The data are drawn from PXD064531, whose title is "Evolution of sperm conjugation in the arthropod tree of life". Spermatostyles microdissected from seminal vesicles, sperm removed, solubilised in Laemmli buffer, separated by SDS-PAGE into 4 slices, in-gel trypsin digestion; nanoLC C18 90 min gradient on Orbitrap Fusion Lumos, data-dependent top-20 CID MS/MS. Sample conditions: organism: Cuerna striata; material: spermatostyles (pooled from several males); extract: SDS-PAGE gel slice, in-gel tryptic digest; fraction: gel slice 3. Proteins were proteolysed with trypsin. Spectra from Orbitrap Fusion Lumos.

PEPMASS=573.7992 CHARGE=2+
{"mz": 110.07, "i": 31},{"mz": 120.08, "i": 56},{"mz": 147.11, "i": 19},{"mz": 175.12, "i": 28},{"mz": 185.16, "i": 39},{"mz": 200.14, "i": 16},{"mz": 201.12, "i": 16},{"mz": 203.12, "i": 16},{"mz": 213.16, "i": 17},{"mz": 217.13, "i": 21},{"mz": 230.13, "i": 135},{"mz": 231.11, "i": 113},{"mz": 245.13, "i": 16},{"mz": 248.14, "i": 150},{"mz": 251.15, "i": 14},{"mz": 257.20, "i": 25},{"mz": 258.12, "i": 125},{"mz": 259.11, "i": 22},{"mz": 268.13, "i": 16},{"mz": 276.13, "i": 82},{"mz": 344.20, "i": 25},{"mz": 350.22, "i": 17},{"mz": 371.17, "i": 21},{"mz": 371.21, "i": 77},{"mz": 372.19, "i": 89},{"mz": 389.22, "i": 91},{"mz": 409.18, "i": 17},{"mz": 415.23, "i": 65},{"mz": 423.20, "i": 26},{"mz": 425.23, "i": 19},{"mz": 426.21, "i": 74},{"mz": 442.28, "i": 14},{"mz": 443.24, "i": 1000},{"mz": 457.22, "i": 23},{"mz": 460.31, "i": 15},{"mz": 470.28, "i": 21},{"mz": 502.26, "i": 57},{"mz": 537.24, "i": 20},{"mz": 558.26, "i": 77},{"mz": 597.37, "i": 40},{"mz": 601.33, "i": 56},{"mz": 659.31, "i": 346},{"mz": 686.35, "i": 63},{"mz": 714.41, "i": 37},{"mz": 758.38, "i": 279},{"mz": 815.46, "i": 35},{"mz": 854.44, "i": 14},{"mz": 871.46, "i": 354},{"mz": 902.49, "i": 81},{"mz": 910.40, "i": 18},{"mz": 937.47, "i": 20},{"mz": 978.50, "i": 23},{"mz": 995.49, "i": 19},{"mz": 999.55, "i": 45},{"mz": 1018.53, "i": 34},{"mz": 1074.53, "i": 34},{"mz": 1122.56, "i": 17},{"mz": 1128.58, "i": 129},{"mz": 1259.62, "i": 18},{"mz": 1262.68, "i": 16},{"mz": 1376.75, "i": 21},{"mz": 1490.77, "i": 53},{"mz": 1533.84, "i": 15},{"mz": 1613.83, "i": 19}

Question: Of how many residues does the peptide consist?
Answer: 10 residues long.

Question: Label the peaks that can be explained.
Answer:
175.12: y1+ +R
443.24: y4+ +PNG
558.26: y5+ +D
659.31: y6+ +T
758.38: y7+ +V
871.46: y8+ +L
1018.53: y9+ +F
276.13: b2+ +QF
389.22: b3+ +L
425.23: y4-H2O+
426.21: y4-NH3+
854.44: y8-NH3+
258.12: b2-H2O+
259.11: b2-NH3+
371.21: b3-H2O+
372.19: b3-NH3+
470.28: b4-H2O+
686.35: b6-H2O+
248.14: a2+
185.16: internal LV-CO
201.12: internal VT
213.16: internal LV
120.08: Imm-F

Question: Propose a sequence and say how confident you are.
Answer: QFLVTDPNGR (0.99)

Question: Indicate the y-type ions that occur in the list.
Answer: y1, y4, y5, y6, y7, y8 and y9.